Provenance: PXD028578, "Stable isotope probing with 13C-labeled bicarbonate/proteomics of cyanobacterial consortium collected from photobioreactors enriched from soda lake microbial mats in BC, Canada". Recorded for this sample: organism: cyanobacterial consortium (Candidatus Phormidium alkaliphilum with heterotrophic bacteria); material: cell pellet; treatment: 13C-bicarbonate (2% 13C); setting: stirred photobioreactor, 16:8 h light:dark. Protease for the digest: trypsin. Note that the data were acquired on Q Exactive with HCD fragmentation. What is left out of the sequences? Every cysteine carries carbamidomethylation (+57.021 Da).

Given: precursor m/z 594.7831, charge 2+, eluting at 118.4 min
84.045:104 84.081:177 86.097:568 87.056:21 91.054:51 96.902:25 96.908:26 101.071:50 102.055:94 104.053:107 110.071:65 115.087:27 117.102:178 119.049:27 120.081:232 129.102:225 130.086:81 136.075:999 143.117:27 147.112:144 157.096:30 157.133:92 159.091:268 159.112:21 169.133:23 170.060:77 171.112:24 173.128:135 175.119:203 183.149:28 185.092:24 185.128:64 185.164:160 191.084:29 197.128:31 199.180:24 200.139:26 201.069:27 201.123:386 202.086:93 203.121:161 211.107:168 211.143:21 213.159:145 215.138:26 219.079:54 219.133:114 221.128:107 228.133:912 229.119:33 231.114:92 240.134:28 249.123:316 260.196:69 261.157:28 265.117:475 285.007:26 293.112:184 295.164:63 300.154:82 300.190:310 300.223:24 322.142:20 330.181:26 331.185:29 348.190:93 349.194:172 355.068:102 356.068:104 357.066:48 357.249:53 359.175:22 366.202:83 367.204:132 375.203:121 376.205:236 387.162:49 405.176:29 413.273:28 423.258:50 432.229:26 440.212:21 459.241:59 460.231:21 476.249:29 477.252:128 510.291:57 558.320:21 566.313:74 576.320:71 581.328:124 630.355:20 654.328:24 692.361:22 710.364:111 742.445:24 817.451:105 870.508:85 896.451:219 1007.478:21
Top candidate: YEWEASYLK (0.99)
Mods: none | Chemical formula: C57H77N11O17 | Calculated monoisotopic mass: 1187.5499 Da | Cleavages seen: 7 of 8 | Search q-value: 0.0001
Peak labels: 84.045 imm(E-H2O); 84.081 imm(K-NH3); 86.097 imm(L/I); 102.055 imm(E); 129.102 y1-H2O; 130.086 y1-NH3; 136.075 imm(Y); 147.112 y1; 159.091 imm(W); 260.196 y2; 265.117 a2; 293.112 b2; 387.162 int WEA; 423.258 y3; 440.212 y7-NH3++; 510.291 y4; 581.328 y5; 692.361 y6-H2O; 710.364 y6; 896.451 y7; 1007.478 y8-H2O